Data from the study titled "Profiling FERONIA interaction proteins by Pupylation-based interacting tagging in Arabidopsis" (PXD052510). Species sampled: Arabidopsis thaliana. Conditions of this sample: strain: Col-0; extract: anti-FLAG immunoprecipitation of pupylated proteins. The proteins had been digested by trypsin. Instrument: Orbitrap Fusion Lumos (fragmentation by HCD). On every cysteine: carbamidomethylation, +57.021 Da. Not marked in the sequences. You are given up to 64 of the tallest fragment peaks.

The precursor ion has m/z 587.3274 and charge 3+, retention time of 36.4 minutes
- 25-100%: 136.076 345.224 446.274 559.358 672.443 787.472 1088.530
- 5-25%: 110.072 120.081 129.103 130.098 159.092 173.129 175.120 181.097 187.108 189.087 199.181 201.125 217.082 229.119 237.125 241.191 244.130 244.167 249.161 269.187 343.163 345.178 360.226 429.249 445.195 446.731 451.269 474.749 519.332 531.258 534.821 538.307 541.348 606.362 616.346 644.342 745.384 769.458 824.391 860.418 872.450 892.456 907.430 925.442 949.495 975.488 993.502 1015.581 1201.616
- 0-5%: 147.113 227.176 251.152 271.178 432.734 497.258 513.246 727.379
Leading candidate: TDKWITDLDLLTGLR
Confidence: 99%
Modified residues: none
Theoretical neutral mass: 1758.9516 Da
Error: +5.0 ppm
Bond coverage: 12 of 14
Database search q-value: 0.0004
What each peak is: 159.092 is immonium W, 175.120 is y1, 189.087 is a2, 199.181 is LL-CO internal, 201.125 is DL-CO internal, 217.082 is b2, 227.176 is LL internal, 229.119 is DL internal, 244.130 is DK internal, 271.178 is y2-NH3, 345.178 is b3, 345.224 is y3, 429.249 is y4-NH3, 445.195 is TDLD internal, 446.274 is y4, 513.246 is b4-H2O, 531.258 is b4, 541.348 is y5-H2O, 559.358 is y5, 616.346 is a5, 644.342 is b5, 672.443 is y6, 727.379 is b6-H2O, 745.384 is b6, 769.458 is y7-H2O, 787.472 is y7, 860.418 is b7, 1015.581 is y9, 1088.530 is b9, 1201.616 is b10